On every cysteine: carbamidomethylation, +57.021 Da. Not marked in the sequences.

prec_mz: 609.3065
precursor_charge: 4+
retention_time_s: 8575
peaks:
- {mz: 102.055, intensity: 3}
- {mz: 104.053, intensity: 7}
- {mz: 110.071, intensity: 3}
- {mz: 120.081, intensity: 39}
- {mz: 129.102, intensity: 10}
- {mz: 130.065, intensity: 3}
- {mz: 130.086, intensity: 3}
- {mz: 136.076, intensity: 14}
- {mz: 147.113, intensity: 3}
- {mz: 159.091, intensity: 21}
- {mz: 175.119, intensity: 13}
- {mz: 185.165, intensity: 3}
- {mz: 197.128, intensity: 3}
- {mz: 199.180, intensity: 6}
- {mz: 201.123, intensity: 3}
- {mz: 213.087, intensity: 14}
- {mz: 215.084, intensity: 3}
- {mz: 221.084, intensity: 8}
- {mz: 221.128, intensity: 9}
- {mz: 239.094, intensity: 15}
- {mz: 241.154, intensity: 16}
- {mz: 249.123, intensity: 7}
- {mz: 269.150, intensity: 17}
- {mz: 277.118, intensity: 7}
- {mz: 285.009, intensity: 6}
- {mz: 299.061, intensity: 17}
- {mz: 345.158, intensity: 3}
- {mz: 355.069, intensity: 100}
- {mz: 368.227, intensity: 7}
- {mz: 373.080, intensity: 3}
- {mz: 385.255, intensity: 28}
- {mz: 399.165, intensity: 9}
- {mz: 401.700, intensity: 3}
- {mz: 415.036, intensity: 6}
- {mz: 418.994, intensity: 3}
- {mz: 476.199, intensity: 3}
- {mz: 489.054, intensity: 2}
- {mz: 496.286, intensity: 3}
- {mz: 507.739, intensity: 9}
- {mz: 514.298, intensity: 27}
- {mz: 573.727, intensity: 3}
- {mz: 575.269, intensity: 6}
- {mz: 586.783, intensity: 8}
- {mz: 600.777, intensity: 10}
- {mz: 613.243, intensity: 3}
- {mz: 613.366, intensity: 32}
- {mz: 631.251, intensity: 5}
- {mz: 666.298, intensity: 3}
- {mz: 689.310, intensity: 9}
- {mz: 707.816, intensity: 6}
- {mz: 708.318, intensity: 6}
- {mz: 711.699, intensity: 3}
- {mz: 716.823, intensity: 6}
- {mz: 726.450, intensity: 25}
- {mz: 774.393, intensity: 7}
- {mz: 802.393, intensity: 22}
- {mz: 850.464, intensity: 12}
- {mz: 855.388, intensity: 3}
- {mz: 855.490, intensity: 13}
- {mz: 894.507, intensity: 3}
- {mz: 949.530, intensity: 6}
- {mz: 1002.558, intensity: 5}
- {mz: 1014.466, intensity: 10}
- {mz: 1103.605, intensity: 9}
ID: SHHNVGGLPDWMTFELVEPLR
How sure: 99%
Modified residues: none
Formula: C110H164N30O31S
Backbone bonds with an ion: 14 of 20
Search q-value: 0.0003
Observed mass: 2433.197 Da
Labelled peaks:
120.081 imm F
613.366 y5
385.255 y3
514.298 y4
726.450 y6
802.393 b8
159.091 imm W
213.087 internal-PD
175.119 y1
855.490 y7
1014.466 b10
600.777 b11++
1103.605 y9
689.310 b7
507.739 b10++
399.165 internal-PDW
221.128 internal-TF-CO
104.053 imm M
774.393 a8
249.123 internal-TF
277.118 internal-FE
368.227 y3-NH3
575.269 b5
716.823 b13++
708.318 b13-H2O++ 13C
707.816 b13-H2O++
1002.558 y8
631.251 internal-PDWMT
496.286 y4-H2O
401.700 b8++
666.298 b12++
110.071 imm H
345.158 b7++
102.055 imm E
476.199 b4

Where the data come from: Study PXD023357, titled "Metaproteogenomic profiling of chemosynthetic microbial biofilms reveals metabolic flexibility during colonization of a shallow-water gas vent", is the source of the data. Recorded for this sample: organism: microbial mat metagenome (Epsilon- and Gammaproteobacteria); material: filamentous microbial biofilm; setting: shallow-water marine gas vent, about 3 m depth; extract: total protein, Laemmli buffer and urea, in-gel trypsin digest; method: label-free nanoLC-MS/MS, C18, Q Exactive HF, data-dependent acquisition. The protease here was trypsin.